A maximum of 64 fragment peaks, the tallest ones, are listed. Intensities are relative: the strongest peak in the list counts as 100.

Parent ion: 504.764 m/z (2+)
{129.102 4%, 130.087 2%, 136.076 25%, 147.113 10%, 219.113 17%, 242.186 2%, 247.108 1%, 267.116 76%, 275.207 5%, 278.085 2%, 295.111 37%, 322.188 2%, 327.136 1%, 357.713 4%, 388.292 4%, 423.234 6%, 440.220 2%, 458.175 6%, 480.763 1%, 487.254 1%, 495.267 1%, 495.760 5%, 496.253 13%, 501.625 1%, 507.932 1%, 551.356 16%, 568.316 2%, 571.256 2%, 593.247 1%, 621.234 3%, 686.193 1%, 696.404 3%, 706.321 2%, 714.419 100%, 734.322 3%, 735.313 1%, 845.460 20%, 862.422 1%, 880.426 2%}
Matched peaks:
147.11  y1 +K
275.21  y2 +K
388.29  y3 +L
551.36  y4 +Y
714.42  y5 +Y
357.71  y5++
845.46  y6 +M
423.23  y6++
295.11  b2 +YM
458.18  b3 +Y
621.23  b4 +Y
734.32  b5 +L
862.42  b6 +K
129.10  y1-H2O
130.09  y1-NH3
267.12  a2
593.25  a4
495.76  p-H2O++
496.25  p-NH3++
242.19  LK internal
327.14  YY internal
440.22  YYL internal
568.32  YYLK internal
571.26  MYYL internal
136.08  immonium Y
Ranking:
- YMYYLKK, secure
Formula: C50H73N9O11S; Bonds covered: 6 of 6; Order taken from the database: none

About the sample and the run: The sample: run type: standard. The method of fragmentation was HCD. Sample: chemically synthesised peptides.